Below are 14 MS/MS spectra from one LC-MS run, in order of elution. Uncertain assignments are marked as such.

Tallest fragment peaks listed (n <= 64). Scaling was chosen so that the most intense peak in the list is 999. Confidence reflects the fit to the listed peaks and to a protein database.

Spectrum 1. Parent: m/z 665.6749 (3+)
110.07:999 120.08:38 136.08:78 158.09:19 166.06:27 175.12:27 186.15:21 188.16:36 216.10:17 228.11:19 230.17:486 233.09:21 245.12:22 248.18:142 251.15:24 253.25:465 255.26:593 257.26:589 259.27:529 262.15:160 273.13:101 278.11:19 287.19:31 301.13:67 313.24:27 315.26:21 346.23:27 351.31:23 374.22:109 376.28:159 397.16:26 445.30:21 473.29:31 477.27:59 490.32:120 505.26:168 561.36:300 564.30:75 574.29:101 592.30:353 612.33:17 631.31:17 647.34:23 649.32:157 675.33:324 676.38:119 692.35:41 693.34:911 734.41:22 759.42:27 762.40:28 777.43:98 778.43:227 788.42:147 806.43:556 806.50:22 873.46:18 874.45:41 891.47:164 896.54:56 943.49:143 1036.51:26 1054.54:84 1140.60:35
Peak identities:
- y1 +K[TMT6plex], 376.28
- y2 +N, 490.32
- y3 +A, 561.36
- y5 +TN[Ammonia-loss], 759.42
- y6 +N, 873.46
- b1 +[TMT6plex]-G, 287.19
- b2 +S, 374.22
- b3 +M, 505.26
- b4 +S, 592.30
- b5 +T, 693.34
- b6 +I, 806.43
- y2-NH3, 473.29
- b4-H2O, 574.29
- b5-H2O, 675.33
- b6-H2O, 788.42
- a2, 346.23
- a3, 477.27
- a4, 564.30
- a6, 778.43
- NT internal, 216.10
- YN internal, 278.11
- imm. H, 110.07
- imm. Y, 136.08
- intact tag, 230.17
Top hit: [TMT6plex]-GSMSTIH[Oxidation]YNTN[Ammonia-loss]ANK[TMT6plex]
Certainty: 0.70
Not ruled out: anything else (prob. 0.30)

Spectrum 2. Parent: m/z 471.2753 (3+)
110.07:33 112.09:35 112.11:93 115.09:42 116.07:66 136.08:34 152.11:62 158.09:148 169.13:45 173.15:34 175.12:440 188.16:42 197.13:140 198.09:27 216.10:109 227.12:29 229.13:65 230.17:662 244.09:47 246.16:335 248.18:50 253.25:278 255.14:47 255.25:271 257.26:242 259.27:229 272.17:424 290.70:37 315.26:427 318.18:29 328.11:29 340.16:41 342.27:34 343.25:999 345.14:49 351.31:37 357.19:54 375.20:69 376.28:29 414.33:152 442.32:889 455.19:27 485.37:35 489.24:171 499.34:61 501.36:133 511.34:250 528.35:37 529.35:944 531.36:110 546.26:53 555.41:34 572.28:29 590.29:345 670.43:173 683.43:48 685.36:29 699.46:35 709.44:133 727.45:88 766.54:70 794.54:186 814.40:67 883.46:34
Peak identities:
- y1 +R, 175.12
- y2 +A, 246.16
- y3 +E, 375.20
- y4 +N, 489.24
- y5 +T, 590.29
- y8 +PT[Dehydrated]I, 883.46
- b1 +[TMT6plex]-L, 343.25
- b2 +V, 442.32
- b3 +S, 529.35
- b5 +PT[Dehydrated], 709.44
- y1-NH3, 158.09
- y2-NH3, 229.13
- y3-H2O, 357.19
- y5-H2O, 572.28
- y6-H2O, 685.36
- b3-H2O, 511.34
- a1, 315.26
- a2, 414.33
- a3, 501.36
- T[Dehydrated]I-CO internal, 169.13
- T[Dehydrated]I internal, 197.13
- TN-H2O internal, 198.09
- TN internal, 216.10
- NE internal, 244.09
- TNE internal, 345.14
- imm. R-NH3, 112.09
- intact tag, 230.17
Top hit: [TMT6plex]-LVSPT[Dehydrated]ITNEAR
Certainty: 0.35
Not ruled out: [TMT6plex]-LVSPTIT[Dehydrated]NEAR (prob. 0.30); anything else (prob. 0.35)
The peaks do not settle the modification site.

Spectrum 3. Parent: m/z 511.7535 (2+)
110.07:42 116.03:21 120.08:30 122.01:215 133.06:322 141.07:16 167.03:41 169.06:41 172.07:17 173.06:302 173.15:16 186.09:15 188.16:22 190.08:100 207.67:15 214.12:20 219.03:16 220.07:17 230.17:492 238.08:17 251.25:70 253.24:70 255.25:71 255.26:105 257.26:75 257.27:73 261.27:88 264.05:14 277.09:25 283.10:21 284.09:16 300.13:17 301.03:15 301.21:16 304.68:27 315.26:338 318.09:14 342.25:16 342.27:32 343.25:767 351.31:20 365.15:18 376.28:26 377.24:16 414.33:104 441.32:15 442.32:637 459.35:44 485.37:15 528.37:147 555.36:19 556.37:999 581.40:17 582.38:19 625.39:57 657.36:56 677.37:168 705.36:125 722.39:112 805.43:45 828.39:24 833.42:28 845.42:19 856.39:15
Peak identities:
- y1 +N, 133.06
- y2 +G, 190.08
- b1 +[+229.1629]-I, 343.25
- b2 +V, 442.32
- b3 +N, 556.37
- b4 +C[+45.9877], 705.36
- b5 +Q, 833.42
- y1-NH3, 116.03
- y2-H2O, 172.07
- y2-NH3, 173.06
- y3-H2O, 300.13
- a1, 315.26
- a2, 414.33
- a3, 528.37
- a4, 677.37
- a5, 805.43
- QG internal, 186.09
- VN internal, 214.12
- NC[+45.9877] internal, 264.05
- intact tag, 230.17
Top hit: [+229.1629]-IVNC[+45.9877]QGN
Certainty: 0.80
Not ruled out: anything else (prob. 0.20)

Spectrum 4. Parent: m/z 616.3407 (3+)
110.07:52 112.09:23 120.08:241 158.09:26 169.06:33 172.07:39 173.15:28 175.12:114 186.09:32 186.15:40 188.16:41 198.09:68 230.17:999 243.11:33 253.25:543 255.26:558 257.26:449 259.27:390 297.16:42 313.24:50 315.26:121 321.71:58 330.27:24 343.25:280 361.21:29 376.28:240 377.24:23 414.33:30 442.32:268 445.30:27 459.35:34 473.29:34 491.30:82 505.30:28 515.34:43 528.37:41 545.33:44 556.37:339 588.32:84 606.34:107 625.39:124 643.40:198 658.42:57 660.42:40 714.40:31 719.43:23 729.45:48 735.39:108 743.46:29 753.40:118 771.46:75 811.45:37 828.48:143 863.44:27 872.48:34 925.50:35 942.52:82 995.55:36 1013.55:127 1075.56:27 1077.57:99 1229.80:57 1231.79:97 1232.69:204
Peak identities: none
Top hit: unassigned

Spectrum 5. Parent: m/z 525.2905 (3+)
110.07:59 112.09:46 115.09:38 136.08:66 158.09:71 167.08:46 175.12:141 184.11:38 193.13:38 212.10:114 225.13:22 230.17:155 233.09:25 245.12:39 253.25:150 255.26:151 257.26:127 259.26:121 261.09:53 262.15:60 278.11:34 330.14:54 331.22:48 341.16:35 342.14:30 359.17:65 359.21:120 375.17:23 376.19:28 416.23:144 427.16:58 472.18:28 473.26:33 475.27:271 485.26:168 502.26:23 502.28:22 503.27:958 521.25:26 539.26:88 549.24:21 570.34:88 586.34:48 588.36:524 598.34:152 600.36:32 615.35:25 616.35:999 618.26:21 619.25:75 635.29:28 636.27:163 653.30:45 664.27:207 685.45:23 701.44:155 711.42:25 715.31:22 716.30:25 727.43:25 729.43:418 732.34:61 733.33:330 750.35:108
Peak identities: none
Top hit: not identified

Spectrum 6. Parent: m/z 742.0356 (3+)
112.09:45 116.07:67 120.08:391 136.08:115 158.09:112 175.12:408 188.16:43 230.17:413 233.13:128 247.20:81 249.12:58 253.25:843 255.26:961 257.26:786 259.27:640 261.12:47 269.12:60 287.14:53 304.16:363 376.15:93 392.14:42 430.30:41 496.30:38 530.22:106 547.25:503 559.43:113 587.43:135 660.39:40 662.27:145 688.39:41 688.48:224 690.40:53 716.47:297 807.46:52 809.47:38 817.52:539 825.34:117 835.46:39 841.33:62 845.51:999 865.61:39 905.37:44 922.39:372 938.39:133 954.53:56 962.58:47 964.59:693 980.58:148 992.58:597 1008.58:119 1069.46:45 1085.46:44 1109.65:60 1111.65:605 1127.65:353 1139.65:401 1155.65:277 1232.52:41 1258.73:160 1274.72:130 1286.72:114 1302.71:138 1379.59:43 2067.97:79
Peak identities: none
Top hit: no confident match

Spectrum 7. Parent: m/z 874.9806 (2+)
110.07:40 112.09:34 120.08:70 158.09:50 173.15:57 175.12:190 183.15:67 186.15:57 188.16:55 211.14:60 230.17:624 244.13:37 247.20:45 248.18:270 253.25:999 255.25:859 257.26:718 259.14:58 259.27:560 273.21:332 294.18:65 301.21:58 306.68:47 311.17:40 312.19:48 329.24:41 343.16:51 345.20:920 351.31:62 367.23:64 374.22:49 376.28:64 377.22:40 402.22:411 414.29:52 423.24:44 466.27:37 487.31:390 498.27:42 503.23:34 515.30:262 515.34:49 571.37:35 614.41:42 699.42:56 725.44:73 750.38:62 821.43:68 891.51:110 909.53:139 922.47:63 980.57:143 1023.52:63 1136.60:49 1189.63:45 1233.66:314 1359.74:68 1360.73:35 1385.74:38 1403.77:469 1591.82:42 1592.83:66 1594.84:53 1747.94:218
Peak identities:
- y1 +R, 175.12
- y8, 1023.52
- y9 +L, 1136.60
- y10 +P, 1233.66
- y12 +GL, 1403.77
- b1 +[TMT6plex]-D, 345.20
- b2 +G, 402.22
- b3 +L, 515.30
- b5 +PL, 725.44
- y1-NH3, 158.09
- y12-H2O, 1385.74
- a2, 374.22
- a3, 487.31
- prec, 1747.94
- imm. R-NH3, 112.09
- imm. F, 120.08
- intact tag, 230.17
Top hit: [TMT6plex]-DGLPLMEGDFRLR as its M+1 isotope
Certainty: 0.95

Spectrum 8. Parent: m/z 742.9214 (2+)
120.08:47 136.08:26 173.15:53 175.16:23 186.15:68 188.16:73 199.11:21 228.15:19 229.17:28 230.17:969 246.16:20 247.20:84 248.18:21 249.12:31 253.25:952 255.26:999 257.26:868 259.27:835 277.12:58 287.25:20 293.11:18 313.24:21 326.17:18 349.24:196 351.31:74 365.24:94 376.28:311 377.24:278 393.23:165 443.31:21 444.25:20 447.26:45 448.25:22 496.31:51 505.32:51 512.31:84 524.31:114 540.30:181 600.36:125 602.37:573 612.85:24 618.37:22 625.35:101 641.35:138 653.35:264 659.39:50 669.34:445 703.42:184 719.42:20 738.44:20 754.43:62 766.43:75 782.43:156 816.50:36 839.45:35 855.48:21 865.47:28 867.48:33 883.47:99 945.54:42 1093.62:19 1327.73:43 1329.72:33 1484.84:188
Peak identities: none
Top hit: unknown

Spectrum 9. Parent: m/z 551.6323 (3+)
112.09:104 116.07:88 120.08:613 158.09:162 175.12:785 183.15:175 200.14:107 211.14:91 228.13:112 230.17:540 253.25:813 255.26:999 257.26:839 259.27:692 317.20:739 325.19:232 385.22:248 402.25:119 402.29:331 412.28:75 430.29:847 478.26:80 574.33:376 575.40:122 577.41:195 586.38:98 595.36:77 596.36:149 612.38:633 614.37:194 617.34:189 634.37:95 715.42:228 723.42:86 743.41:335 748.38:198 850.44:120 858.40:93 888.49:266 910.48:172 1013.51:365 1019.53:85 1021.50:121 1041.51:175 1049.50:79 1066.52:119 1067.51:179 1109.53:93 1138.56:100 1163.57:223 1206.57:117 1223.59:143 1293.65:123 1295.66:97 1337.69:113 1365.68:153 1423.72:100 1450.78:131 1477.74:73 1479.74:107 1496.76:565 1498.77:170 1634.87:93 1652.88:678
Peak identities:
- y1 +R, 175.12
- y3 +NL, 402.25
- y5 +PI, 612.38
- y7 +FE[Cation:Na], 910.48
- y10 +PSE, 1223.59
- b1 +[TMT6plex]-S, 317.20
- b2 +L, 430.29
- b4 +PS, 614.37
- b5 +E, 743.41
- b7 +FE[Cation:Na], 1041.51
- b8 +P, 1138.56
- b10 +IN, 1365.68
- y1-NH3, 158.09
- y3-NH3, 385.22
- y5-NH3, 595.36
- y8-H2O, 1021.50
- y9-NH3, 1109.53
- y10-NH3, 1206.57
- b2-H2O, 412.28
- b4-H2O, 596.36
- a2, 402.29
- a4, 586.38
- a5, 715.42
- a7, 1013.51
- a10, 1337.69
- prec, 1652.88
- PIN internal, 325.19
- imm. R-NH3, 112.09
- imm. F, 120.08
- intact tag, 230.17
Top hit: [TMT6plex]-SLPSEFEPINLR, carrying a sodium ion in place of a proton (+21.982 Da) at an undetermined site
Certainty: 0.90

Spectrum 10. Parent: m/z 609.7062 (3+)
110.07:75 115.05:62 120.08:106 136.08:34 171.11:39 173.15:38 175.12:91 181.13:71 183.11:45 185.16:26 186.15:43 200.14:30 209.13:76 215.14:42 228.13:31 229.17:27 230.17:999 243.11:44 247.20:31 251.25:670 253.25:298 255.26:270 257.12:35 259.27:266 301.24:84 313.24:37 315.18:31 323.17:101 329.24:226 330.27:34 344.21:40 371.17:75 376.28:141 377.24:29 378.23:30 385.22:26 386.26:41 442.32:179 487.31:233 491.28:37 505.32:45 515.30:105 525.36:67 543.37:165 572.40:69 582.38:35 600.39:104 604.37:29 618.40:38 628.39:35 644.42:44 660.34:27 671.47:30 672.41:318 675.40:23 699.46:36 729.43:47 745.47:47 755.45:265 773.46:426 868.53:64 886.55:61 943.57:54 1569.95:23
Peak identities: none
Top hit: no reliable match

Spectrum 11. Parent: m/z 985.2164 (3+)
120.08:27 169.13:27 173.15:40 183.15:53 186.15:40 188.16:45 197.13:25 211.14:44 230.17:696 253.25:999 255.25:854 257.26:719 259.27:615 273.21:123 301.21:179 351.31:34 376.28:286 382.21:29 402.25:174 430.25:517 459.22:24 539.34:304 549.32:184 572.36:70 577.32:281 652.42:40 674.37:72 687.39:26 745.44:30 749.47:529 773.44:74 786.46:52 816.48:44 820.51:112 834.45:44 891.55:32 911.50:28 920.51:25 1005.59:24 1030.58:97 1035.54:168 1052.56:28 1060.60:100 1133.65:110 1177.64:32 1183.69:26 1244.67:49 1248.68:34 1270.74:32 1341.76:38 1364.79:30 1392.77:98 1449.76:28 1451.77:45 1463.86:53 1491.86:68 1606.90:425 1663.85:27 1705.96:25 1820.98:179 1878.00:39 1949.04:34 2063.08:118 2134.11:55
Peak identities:
- y1 +K[TMT6plex], 376.28
- y2 +Y, 539.34
- y3 +I, 652.42
- y4 +P, 749.47
- y5 +A, 820.51
- y6 +A, 891.55
- y7 +N, 1005.59
- y9 +GA, 1133.65
- y10 +N[Deamidated], 1248.68
- b1 +[TMT6plex]-A, 301.21
- b2 +E, 430.25
- b3 +F, 577.32
- b4 +P, 674.37
- b5 +V, 773.44
- b6 +F, 920.51
- b7 +D, 1035.54
- b9 +K[TMT6plex]V, 1491.86
- b10 +D, 1606.90
- b11 +V, 1705.96
- b12 +N[Deamidated], 1820.98
- b13 +G, 1878.00
- b14 +A, 1949.04
- b15 +N, 2063.08
- b16 +A, 2134.11
- a1, 273.21
- a2, 402.25
- a3, 549.32
- a5, 745.44
- a9, 1463.86
- PV-CO internal, 169.13
- PI-CO internal, 183.15
- PV internal, 197.13
- PI internal, 211.14
- PVFD internal, 459.22
- DK[TMT6plex]V internal, 572.36
- DK[TMT6plex]VD internal, 687.39
- PVFDK[TMT6plex] internal, 816.48
- imm. F, 120.08
- intact tag, 230.17
Top hit: [TMT6plex]-AEFPVFDK[TMT6plex]VDVN[Deamidated]GANAAPIYK[TMT6plex]
Certainty: 0.99

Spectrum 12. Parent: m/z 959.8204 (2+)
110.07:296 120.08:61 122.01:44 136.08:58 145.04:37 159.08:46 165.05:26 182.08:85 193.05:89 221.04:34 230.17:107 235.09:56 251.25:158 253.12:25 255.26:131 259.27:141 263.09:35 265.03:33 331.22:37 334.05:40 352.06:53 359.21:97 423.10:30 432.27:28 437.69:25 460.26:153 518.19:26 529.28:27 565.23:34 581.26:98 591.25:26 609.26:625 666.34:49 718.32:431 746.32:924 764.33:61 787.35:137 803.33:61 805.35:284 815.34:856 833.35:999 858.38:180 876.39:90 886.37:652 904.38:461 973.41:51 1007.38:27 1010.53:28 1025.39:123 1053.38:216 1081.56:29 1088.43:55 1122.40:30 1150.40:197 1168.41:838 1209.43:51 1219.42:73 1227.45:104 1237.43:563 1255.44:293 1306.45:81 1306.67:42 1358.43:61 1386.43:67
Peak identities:
- y1 +Y, 182.08
- y2 +A, 253.12
- b1 +[+229.1629]-E, 359.21
- b2 +T, 460.26
- b3 +C[+45.9877], 609.26
- b4 +H, 746.32
- b5 +S, 833.35
- b6 +A, 904.38
- b7 +C[+45.9877], 1053.38
- b8 +D, 1168.41
- b9 +S, 1255.44
- b3-H2O, 591.25
- b5-H2O, 815.34
- b6-H2O, 886.37
- b7-H2O++, 518.19
- b8-H2O, 1150.40
- b9-H2O, 1237.43
- b10-H2O, 1386.43
- a1, 331.22
- a2, 432.27
- a3, 581.26
- a4, 718.32
- a5, 805.35
- a6, 876.39
- a7, 1025.39
- a9, 1227.45
- SA internal, 159.08
- AC[+45.9877]-CO internal, 193.05
- AC[+45.9877] internal, 221.04
- C[+45.9877]I-CO internal, 235.09
- C[+45.9877]I internal, 263.09
- C[+45.9877]D internal, 265.03
- C[+45.9877]DS-H2O internal, 334.05
- C[+45.9877]DS internal, 352.06
- SAC[+45.9877]D internal, 423.10
- imm. H, 110.07
- imm. Y, 136.08
- intact tag, 230.17
Top hit: [+229.1629]-ETC[+45.9877]HSAC[+45.9877]DSC[+45.9877]IC[+45.9877]AY
Certainty: 0.90

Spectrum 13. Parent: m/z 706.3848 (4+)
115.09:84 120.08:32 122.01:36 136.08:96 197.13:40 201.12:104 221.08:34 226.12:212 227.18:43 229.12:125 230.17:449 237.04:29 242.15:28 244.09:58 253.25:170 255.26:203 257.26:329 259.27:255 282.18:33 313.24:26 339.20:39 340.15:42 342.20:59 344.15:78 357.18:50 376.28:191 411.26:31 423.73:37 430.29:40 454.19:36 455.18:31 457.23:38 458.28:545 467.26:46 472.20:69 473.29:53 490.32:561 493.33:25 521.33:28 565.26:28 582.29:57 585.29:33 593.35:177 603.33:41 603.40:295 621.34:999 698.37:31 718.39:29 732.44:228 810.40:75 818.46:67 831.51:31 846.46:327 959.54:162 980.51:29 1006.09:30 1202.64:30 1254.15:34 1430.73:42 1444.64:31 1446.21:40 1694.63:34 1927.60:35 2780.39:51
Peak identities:
- y1 +K[+229.1629], 376.28
- y2 +N, 490.32
- y3 +I, 603.40
- y4 +E, 732.44
- y5 +V, 831.51
- y6 +C[+45.9877], 980.51
- b1 +[+229.1629]-K[+100.0160], 458.28
- b2 +Y, 621.34
- b3 +P, 718.39
- b4 +Q, 846.46
- b4++, 423.73
- b5 +L, 959.54
- b9, 1430.73
- y2-NH3, 473.29
- b2-H2O, 603.33
- a1, 430.29
- a2, 593.35
- a4, 818.46
- DL-CO internal, 201.12
- PQ internal, 226.12
- IL internal, 227.18
- DL internal, 229.12
- SC[+45.9877] internal, 237.04
- QL internal, 242.15
- QD internal, 244.09
- PQL internal, 339.20
- LDI internal, 342.20
- DLD internal, 344.15
- LQD internal, 357.18
- DLDI internal, 457.23
- PQLQ internal, 467.26
- QDLD internal, 472.20
- PQLQD internal, 582.29
- imm. Y, 136.08
- intact tag, 230.17
Top hit: [+229.1629]-K[+100.0160]YPQLQDLDILVSC[+45.9877]VEINK[+229.1629]
Certainty: 0.40
Not ruled out: anything else (prob. 0.60)

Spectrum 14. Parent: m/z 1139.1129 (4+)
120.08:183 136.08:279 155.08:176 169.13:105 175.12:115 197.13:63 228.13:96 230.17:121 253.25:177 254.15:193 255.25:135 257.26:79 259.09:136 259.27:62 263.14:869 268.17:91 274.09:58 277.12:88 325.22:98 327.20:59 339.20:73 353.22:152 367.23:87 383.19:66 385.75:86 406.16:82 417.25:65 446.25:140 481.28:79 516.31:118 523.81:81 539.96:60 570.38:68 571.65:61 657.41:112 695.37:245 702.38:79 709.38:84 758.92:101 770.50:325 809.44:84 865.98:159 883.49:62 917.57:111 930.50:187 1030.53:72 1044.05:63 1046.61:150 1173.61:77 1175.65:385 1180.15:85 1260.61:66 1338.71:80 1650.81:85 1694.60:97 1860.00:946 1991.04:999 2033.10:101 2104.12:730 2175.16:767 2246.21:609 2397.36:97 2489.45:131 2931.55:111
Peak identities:
- y2 +PF, 263.14
- b2 +[TMT6plex]-TD, 446.25
- b7, 1030.53
- b9++ +K[TMT6plex]E, 758.92
- b10++ +T, 809.44
- b11++ +L, 865.98
- b12 +E, 1860.00
- b12++, 930.50
- b13 +M, 1991.04
- b14 +L, 2104.12
- b15 +A, 2175.16
- b16 +A, 2246.21
- b17++ +L, 1180.15
- b14-NH3++, 1044.05
- PV-CO internal, 169.13
- PV internal, 197.13
- VQ internal, 228.13
- PVA internal, 268.17
- VVQ internal, 327.20
- QPI internal, 339.20
- PVAV internal, 367.23
- DPVA internal, 383.19
- imm. F, 120.08
- intact tag, 230.17
Top hit: [TMT6plex]-TDQIEVDK[TMT6plex]ETLEMLAALGMSEIP[Oxidation]GVVQVDPVAVQPIPF
Certainty: 0.65
Not ruled out: [TMT6plex]-TDQIEVDK[TMT6plex]ETLEMLAALGM[Oxidation]SEIPGVVQVDPVAVQPIPF (prob. 0.15); [TMT6plex]-TDQIEVDK[TMT6plex]ETLEMLAALGMSEIPGVVQVDPVAVQP[Oxidation]IPF (prob. 0.05); anything else (prob. 0.15)
The peaks do not settle the modification site.

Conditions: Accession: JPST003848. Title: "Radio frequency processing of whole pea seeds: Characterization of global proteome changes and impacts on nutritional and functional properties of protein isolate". This one is from Lathyrus oleraceus subsp. oleraceus. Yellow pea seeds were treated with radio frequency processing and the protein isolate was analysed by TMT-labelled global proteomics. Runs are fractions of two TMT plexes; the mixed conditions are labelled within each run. Recorded for this sample: material: seed protein isolate. The protein sample was treated with trypsin for digestion. Instrument for these spectra: Q Exactive.